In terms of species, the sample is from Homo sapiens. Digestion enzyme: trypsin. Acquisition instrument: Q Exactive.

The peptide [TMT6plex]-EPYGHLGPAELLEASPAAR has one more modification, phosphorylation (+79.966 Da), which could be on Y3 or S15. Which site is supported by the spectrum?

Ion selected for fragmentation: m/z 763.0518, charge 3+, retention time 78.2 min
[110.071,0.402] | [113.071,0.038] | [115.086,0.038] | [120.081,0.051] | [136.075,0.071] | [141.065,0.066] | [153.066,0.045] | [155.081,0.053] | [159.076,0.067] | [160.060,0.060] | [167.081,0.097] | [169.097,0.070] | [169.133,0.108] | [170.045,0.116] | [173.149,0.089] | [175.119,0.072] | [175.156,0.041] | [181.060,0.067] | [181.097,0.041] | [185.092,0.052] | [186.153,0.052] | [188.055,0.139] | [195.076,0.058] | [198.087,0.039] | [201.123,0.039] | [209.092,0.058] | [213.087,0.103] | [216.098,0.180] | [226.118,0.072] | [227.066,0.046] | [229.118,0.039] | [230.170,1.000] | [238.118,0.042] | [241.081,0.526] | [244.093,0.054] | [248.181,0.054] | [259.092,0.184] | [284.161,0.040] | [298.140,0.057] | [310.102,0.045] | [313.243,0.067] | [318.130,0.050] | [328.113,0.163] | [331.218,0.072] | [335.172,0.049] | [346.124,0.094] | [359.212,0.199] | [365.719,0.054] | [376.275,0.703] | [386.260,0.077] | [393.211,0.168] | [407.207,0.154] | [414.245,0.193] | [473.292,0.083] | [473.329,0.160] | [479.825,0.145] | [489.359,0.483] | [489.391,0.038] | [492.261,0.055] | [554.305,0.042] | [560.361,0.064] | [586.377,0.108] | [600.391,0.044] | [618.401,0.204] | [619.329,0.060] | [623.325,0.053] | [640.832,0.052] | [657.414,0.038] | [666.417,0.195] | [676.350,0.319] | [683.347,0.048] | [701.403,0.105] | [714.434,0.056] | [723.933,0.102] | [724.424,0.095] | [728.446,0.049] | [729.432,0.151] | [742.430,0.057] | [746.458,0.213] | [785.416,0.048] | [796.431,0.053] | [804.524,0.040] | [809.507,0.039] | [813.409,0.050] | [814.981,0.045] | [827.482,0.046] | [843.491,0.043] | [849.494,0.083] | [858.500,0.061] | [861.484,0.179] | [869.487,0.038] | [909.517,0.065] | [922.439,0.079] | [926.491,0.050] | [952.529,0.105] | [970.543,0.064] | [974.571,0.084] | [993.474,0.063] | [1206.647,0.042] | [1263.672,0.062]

For b5++ at 407.207, b3 at 619.329 and b4 at 676.350, S15 gives a match and placement on Y3 gives none. The modification sits at S15, so the peptide is [TMT6plex]-EPYGHLGPAELLEAS[Phospho]PAAR.

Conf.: 99%
Ions assigned: 175.119: y1, 414.245: y4, 359.212: b1, 619.329: b3, 676.350: b4, 813.409: b5, 407.207: b5++, 926.491: b6, 492.261: b7++, 640.832: b10++, 554.305: y6-H3PO4, 318.130: y6-NH3++, 683.347: y7-H3PO4, 796.431: y8-H3PO4, 909.517: y9-H3PO4, 1206.647: y12-H3PO4, 1263.672: y13-H3PO4, 331.218: a1, 785.416: a5, 110.071: imm(H), 136.075: imm(Y), 230.170: tag ion